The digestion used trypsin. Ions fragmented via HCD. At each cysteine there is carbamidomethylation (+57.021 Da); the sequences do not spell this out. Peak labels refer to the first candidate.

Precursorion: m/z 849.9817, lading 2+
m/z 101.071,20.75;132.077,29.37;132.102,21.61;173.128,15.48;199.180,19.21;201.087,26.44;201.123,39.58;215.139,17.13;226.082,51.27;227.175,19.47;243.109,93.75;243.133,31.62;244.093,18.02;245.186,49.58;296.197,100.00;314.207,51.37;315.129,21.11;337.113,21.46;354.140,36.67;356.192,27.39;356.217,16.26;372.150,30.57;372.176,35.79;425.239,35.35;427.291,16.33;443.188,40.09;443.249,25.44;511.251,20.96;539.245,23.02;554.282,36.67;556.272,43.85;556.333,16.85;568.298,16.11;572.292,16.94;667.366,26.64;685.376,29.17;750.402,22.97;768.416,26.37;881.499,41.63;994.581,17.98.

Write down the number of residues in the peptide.
Number of residues: 15.

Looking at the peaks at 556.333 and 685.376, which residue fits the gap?
Gap 129.043: glutamate (E), residue mass 129.043.

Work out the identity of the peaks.
296.197: b_3-H2O, 314.207: b_3, 245.186: y_2, 881.499: b_8-H2O, 443.188: internal AENQ, 201.123: b_2, 354.140: internal ENQ-H2O, 372.176: internal LEE, 372.150: internal ENQ, 685.376: b_6, 356.192: internal NQL, 667.366: b_6-H2O, 443.249: internal SLLE, 132.102: y_1, 315.129: internal AEN, 101.071: imm(Q), 227.175: y_2-H2O, 994.581: b_9-H2O, 556.333: b_5, 427.291: b_4, 356.217: y_3-NH3, 173.128: a_2

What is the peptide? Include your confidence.
LSLLEELTLAENQLL 0.99

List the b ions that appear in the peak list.
b2, b3, b4, b5 and b6.

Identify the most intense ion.
At m/z 296.197: b_3-H2O, corresponding to the first 3 residues (LSL), charge 1+ after loss of water.